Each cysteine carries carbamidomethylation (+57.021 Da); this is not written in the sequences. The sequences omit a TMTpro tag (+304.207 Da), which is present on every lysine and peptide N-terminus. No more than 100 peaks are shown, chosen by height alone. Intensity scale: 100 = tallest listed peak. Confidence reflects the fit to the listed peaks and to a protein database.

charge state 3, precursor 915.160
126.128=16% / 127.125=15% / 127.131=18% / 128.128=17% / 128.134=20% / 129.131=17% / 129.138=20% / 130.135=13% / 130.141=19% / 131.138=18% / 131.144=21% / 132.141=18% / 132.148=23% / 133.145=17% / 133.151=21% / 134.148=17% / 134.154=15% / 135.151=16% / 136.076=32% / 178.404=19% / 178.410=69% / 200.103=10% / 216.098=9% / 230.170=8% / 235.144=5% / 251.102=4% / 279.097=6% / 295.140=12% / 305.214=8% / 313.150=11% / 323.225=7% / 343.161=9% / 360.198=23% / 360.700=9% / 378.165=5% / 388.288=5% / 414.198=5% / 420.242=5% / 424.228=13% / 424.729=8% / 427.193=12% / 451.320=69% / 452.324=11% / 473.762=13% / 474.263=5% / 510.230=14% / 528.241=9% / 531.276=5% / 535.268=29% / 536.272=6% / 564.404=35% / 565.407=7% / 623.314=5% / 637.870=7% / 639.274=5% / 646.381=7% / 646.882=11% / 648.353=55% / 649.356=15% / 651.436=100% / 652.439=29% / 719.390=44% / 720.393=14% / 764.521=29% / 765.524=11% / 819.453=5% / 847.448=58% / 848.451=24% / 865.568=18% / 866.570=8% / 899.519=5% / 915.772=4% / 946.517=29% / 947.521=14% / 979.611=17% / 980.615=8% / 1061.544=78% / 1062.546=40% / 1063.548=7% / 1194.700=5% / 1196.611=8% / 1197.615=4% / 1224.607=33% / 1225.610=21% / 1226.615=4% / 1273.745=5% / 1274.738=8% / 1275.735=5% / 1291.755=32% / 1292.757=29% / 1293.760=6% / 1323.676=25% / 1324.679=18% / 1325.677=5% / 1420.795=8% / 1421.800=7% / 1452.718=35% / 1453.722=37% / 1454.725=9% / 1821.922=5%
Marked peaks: 451.320 -> y1+ +K | 564.404 -> y2+ +L | 651.436 -> y3+ +S | 764.521 -> y4+ +I | 865.568 -> y5+ +T | 979.611 -> y6+ +N | 1194.700 -> y8+ +SQ | 1291.755 -> y9+ +P | 646.381 -> y9++ | 1420.795 -> y10+ +E | 420.242 -> b1+ +D | 535.268 -> b2+ +D | 648.353 -> b3+ +I | 719.390 -> b4+ +A | 847.448 -> b5+ +Q | 946.517 -> b6+ +V | 1061.544 -> b7+ +D | 1224.607 -> b8+ +Y | 1323.676 -> b9+ +V | 1452.718 -> b10+ +E | 1273.745 -> y9-H2O+ | 1274.738 -> y9-NH3+ | 637.870 -> y9-NH3++ | 819.453 -> a5+ | 1196.611 -> a8+ | 200.103 -> int(AQ) | 216.098 -> int(SQ) | 251.102 -> int(DY-CO) | 279.097 -> int(DY) | 295.140 -> int(PSQ-H2O) | 313.150 -> int(PSQ) | 343.161 -> int(QVD) | 378.165 -> int(VDY) | 414.198 -> int(AQVD) | 427.193 -> int(PSQN) | 528.241 -> int(PSQNT) | 136.076 -> immonium Y | 305.214 -> tag ion | 126.128 -> tag reporter | 127.125 -> tag reporter | 127.131 -> tag reporter | 128.128 -> tag reporter | 128.134 -> tag reporter | 129.131 -> tag reporter | 129.138 -> tag reporter | 130.135 -> tag reporter | 130.141 -> tag reporter | 131.138 -> tag reporter | 131.144 -> tag reporter | 132.141 -> tag reporter | 132.148 -> tag reporter | 133.145 -> tag reporter | 133.151 -> tag reporter | 134.148 -> tag reporter | 134.154 -> tag reporter | 135.151 -> tag reporter | 452.324 -> y1+ isotope | 536.272 -> b2+ isotope | 565.407 -> y2+ isotope | 646.882 -> y9++ isotope | 649.356 -> b3+ isotope | 652.439 -> y3+ isotope | 720.393 -> b4+ isotope | 765.524 -> y4+ isotope | 848.451 -> b5+ isotope | 866.570 -> y5+ isotope | 947.521 -> b6+ isotope | 980.615 -> y6+ isotope | 1062.546 -> b7+ isotope | 1063.548 -> b7+ 2nd isotope | 1197.615 -> a8+ isotope | 1225.610 -> b8+ isotope | 1226.615 -> b8+ 2nd isotope | 1275.735 -> y9-NH3+ isotope | 1292.757 -> y9+ isotope | 1293.760 -> y9+ 2nd isotope | 1324.679 -> b9+ isotope | 1325.677 -> b9+ 2nd isotope | 1421.800 -> y10+ isotope | 1453.722 -> b10+ isotope | 1454.725 -> b10+ 2nd isotope
Interpretation: DDIAQVDYVEPSQNTISLK (0.99)
Share of listed intensity explained: 87%
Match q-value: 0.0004
From protein: Transcription elongation factor SPT5 (SUPT5H, O00267)
Location: 288-306
Taxon: Homo sapiens
Measured neutral mass: 2742.458 Da
Residues whose order the peaks leave open: S12-Q13

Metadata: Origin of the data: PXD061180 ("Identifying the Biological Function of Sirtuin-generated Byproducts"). Derived from Homo sapiens. The sample: strain: HCT116; material: cell lysate; extract: soluble fraction after 48-58 °C heat gradient; multiplexed treatments: water control, O-acetyl-ADP-ribose, ADP-ribose, nicotinamide, NAD, AMP (1 mM each). Proteins were cut into peptides with trypsin. Instrument = Orbitrap Fusion Lumos; fragmentation = HCD.